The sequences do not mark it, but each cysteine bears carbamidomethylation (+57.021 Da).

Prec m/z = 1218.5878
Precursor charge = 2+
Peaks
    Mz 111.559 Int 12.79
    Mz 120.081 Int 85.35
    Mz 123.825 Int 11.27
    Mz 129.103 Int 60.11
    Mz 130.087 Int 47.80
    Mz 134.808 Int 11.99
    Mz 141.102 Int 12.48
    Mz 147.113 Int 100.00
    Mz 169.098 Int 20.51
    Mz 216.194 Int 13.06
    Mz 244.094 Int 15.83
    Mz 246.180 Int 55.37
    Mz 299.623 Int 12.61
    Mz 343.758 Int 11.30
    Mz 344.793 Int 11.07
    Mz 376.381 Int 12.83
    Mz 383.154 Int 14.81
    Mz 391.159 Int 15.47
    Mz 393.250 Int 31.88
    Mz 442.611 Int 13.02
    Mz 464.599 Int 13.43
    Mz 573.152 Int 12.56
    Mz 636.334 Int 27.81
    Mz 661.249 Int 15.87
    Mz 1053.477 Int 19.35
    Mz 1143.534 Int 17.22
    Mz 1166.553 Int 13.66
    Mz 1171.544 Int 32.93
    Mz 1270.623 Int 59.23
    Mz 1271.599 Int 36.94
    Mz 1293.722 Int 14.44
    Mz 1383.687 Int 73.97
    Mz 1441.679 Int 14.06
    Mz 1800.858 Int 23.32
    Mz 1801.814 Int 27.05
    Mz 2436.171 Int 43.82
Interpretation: LN[Ammonia-loss]GDFADRDAIVLGGSTDNEFVK 0.35
Fragment ions: 120.08: imm. F, 129.10: y1-H2O, 130.09: y1-NH3, 147.11: y1, 244.09: NE internal, 246.18: y2, 383.15: b4, 391.16: NEF internal, 393.25: y3, 636.33: y5, 1053.48: y10, 1143.53: a11, 1166.55: y11, 1171.54: b11, 1270.62: b12, 1383.69: b13, 1800.86: b18, 2436.17: p

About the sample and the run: Organism(s): Cupriavidus necator H16. The enzyme used for digestion was trypsin. Instrument of acquisition: Q Exactive HF. The peak lists were processed by MaxQuant, which moves fragments of known charge to their 1+ m/z.